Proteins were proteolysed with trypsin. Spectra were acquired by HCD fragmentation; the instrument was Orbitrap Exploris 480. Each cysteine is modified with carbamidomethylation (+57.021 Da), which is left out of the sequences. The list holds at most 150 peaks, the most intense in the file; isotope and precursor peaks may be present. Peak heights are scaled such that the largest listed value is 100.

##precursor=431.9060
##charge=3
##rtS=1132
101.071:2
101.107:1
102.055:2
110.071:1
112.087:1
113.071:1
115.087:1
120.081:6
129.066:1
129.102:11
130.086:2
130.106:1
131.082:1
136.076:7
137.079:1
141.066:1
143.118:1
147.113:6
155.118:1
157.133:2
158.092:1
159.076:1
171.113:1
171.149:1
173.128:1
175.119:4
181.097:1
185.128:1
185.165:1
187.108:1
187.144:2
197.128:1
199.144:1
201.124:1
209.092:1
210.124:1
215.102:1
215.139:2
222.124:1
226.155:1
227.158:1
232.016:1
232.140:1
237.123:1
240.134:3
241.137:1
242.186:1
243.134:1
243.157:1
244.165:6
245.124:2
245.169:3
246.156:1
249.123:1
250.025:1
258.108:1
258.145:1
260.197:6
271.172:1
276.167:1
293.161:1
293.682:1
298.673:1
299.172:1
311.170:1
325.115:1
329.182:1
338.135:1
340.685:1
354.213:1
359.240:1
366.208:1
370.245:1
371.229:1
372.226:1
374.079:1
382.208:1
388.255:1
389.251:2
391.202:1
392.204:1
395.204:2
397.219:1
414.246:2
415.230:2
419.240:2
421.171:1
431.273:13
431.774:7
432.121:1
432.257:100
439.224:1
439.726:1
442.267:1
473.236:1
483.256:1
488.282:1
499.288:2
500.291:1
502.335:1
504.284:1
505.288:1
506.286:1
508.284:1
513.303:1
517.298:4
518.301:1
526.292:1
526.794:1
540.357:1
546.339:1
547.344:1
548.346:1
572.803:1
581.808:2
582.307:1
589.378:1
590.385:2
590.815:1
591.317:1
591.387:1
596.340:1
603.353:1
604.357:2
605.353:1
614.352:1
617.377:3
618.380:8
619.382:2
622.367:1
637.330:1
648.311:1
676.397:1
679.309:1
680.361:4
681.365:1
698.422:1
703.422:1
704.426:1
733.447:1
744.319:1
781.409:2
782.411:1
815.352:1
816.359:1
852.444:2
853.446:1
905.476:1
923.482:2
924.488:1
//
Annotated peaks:
Imm-Q 101.071
Imm-K 101.107
Imm-E 102.055
y1-H2O 129.102
y1-NH3 130.086
y1-H2O M+1 130.106
Imm-Y 136.076
Imm-Y M+1 137.079
y1 147.113
a2 215.139
y2-H2O 242.186
b2 243.134
y2 260.197
b6-H2O++ 298.673
b6-H2O++ M+1 299.172
internal EKA-H2O 311.170
internal EKA 329.182
y5++ 340.685
y3-H2O 370.245
b3 371.229
internal KAAT 372.226
y3 388.255
internal YEQ 421.171
b4 442.267
y4-H2O 499.288
y4-H2O M+1 500.291
b5 513.303
y4 517.298
y4 M+1 518.301
y9++ 526.292
y9++ M+1 526.794
y10-H2O++ 581.808
y10-H2O++ M+1 582.307
y10++ 590.815
y10++ M+1 591.317
b6-H2O 596.340
b6 614.352
y5 680.361
y5 M+1 681.365
y6 781.409
y6 M+1 782.411
y7 852.444
y7 M+1 853.446
y8-H2O 905.476
y8 923.482
y8 M+1 924.488
Call: LEKAATYEQIK
ID confidence: almost certain
PTMs: none
Monoisotopic mass: 1292.6976 Da
Precursor error: -1.1 ppm
Residues whose order the peaks leave open: none